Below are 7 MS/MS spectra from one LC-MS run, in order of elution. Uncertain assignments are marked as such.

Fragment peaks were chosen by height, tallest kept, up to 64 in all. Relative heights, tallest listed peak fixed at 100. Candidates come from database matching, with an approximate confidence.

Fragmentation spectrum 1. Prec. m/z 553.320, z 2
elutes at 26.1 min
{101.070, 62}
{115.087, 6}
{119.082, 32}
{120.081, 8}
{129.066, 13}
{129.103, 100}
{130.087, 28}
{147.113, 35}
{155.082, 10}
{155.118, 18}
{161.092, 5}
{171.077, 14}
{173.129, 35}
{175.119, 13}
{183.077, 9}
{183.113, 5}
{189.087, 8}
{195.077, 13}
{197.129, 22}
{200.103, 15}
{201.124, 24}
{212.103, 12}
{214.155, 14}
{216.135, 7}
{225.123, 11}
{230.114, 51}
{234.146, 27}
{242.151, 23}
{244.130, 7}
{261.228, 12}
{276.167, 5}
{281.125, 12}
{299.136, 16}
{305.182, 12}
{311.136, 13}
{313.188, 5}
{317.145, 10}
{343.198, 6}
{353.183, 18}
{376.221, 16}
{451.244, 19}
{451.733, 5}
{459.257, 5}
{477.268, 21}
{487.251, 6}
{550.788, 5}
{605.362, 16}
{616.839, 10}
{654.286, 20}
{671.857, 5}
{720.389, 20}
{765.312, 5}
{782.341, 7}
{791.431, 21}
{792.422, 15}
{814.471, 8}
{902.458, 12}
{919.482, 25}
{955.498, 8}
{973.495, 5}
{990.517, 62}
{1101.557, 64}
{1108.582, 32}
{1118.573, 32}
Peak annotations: none
Best hit: no reliable match

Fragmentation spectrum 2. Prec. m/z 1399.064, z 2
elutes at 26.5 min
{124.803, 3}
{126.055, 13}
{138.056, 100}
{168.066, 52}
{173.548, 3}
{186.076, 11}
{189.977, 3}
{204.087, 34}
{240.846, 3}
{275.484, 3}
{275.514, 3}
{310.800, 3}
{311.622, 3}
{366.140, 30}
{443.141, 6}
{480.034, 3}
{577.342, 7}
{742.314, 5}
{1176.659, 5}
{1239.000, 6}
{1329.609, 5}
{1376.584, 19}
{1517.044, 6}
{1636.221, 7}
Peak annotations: none
Best hit: unassigned

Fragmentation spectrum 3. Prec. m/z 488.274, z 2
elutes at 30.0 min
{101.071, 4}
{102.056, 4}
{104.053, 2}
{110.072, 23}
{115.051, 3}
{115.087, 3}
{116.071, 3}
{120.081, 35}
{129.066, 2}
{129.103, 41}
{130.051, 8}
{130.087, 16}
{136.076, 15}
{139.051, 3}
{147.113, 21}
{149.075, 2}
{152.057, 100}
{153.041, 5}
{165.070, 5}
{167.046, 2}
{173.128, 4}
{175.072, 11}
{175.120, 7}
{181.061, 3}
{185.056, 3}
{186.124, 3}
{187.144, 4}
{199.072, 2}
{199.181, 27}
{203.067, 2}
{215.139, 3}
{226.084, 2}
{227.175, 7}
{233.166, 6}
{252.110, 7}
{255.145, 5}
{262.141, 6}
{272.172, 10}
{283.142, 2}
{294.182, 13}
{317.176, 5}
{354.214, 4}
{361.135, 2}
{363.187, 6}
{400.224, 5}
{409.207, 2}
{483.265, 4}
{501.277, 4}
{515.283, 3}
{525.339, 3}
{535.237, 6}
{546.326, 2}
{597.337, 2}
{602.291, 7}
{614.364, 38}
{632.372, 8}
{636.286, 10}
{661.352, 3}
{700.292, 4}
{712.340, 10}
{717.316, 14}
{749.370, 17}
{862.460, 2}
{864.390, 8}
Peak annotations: none
Best hit: unidentified

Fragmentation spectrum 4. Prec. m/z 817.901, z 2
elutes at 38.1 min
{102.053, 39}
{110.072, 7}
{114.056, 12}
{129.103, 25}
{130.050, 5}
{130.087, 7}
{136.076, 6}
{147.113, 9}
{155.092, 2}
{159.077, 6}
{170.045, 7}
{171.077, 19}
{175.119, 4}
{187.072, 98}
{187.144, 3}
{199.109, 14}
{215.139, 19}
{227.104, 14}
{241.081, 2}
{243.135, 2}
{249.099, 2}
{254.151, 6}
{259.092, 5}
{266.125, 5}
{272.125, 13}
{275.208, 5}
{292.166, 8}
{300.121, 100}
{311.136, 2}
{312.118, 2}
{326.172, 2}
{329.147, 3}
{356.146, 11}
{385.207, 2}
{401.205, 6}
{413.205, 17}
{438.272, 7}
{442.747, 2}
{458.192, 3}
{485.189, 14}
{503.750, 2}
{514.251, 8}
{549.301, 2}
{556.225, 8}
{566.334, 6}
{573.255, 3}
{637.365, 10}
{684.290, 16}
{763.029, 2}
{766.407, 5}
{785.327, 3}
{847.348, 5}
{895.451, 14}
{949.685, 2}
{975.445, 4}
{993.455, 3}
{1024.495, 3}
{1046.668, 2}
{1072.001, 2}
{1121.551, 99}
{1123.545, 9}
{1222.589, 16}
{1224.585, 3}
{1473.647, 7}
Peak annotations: none
Best hit: unassigned

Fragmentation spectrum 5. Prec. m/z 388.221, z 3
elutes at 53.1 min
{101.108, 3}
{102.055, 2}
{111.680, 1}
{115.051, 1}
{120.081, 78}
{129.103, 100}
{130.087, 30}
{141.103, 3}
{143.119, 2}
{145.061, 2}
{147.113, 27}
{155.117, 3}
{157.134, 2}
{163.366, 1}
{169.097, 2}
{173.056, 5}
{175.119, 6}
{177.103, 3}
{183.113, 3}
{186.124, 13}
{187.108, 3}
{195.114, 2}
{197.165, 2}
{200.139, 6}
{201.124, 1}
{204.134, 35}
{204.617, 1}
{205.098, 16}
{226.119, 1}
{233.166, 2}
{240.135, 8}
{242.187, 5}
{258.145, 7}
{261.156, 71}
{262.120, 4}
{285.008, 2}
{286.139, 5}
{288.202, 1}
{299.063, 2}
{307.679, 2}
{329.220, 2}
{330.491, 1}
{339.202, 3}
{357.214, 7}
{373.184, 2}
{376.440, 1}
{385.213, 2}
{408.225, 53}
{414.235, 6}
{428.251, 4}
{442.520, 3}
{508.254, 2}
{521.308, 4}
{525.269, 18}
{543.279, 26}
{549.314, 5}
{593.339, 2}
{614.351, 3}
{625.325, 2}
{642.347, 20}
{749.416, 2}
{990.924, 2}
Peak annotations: none
Best hit: unassigned

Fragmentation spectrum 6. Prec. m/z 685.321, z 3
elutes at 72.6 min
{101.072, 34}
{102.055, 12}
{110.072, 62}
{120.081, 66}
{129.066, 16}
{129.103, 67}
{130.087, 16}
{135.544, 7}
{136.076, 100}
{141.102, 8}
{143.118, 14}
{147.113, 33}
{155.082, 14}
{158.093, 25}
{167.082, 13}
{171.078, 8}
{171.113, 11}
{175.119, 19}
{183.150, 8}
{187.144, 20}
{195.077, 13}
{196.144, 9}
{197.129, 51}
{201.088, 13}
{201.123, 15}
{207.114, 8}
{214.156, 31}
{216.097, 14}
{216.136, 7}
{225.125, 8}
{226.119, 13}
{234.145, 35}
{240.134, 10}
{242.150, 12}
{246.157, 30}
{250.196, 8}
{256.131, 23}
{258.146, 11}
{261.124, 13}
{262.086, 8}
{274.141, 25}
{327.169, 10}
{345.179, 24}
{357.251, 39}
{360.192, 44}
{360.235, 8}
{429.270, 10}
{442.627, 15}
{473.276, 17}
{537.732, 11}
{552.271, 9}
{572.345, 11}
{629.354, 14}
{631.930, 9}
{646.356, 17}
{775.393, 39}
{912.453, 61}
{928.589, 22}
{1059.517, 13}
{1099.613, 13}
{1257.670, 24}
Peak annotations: none
Best hit: no peptide assigned

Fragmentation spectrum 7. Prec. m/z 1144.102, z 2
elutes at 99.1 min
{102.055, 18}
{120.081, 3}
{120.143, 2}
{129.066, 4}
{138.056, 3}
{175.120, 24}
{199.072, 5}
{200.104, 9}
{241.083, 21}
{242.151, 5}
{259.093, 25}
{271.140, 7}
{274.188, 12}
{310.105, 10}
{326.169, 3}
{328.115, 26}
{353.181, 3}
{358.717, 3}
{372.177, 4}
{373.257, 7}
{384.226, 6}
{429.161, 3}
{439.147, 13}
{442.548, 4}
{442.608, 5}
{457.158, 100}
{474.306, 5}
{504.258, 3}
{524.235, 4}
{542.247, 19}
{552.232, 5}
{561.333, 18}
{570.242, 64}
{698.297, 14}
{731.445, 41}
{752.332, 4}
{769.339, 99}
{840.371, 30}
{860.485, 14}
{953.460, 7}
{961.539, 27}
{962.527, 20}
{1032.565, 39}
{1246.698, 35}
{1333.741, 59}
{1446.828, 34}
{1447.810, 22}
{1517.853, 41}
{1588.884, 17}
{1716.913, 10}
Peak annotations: none
Best hit: not identified

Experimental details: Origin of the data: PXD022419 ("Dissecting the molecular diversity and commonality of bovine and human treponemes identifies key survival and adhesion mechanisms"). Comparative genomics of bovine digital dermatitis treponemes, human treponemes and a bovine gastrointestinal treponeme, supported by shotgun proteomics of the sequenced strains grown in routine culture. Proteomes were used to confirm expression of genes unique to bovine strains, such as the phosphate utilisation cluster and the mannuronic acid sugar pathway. Recorded for this sample: organism: Treponema sp. T19; material: cell pellet. The sample was digested using trypsin. MS used: Q Exactive.